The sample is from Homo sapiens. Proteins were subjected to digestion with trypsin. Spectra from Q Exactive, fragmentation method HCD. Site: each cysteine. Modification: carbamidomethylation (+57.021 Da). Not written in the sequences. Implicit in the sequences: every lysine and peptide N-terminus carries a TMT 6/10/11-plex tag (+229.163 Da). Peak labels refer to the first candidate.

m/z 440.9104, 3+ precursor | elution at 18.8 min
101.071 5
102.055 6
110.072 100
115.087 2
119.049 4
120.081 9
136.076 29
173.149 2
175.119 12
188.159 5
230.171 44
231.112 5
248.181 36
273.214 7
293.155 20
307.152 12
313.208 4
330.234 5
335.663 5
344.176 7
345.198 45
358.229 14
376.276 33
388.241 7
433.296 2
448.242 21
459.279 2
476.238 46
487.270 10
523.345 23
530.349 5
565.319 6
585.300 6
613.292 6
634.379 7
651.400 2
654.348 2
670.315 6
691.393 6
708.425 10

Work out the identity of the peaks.
imm Q at 101.071, imm H at 110.072, imm F at 120.081, intact tag at 230.171, b3 2+ at 307.152, b4 2+ at 335.663, b1 at 345.198, y1 at 376.276, a2 at 448.242, b2 at 476.238, y2 at 523.345, a3 at 585.300, b3 at 613.292, y3-NH3 at 634.379, y3 at 651.400, b4 at 670.315, y4-NH3 at 691.393, y4 at 708.425

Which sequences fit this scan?
DMHGQFK
Estimated probability: 0.99
Not ruled out: none found

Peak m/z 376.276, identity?
m/z 376.276: y1, the last residue (K), charge 1+.

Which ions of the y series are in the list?
y1, y2, y3 and y4.